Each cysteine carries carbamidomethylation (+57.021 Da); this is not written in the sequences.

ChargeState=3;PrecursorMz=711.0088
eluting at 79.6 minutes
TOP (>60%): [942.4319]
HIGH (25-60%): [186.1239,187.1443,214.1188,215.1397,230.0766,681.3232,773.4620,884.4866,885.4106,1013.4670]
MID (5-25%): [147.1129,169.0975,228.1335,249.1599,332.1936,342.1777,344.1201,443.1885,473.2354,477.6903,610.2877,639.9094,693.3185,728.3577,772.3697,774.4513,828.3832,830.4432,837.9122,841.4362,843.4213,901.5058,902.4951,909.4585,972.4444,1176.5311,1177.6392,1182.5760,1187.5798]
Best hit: NDNVATILNYAGGFANDAYK (99%)
Mods: none
Molecular formula: C94H139N25O32
Monoisotopic mass: 2130.0018 Da
Error: +1.3 ppm
Bonds covered: 13 of 19
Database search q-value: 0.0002
From protein: Putative polysaccharide biosynthesis protein (PBR_2420, D8DUM1)
Location: 279-298
Organism: Segatella baroniae
Peak labels:
147.1129,y1
186.1239,int NV-CO
187.1443,int TI-CO
214.1188,int NV
215.1397,int TI
228.1335,int LN
230.0766,b2
344.1201,b3
443.1885,b4
610.2877,y5
681.3232,y6
728.3577,b7
828.3832,y7
841.4362,b8
885.4106,y8
942.4319,y9
1013.4670,y10
1176.5311,y11

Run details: Source species: Segatella baroniae B14. Experimental condition: strain: B14; material: cells; medium: M2-B. The digest was prepared with trypsin. The spectra come from Q Exactive HF, and fragmentation was by HCD.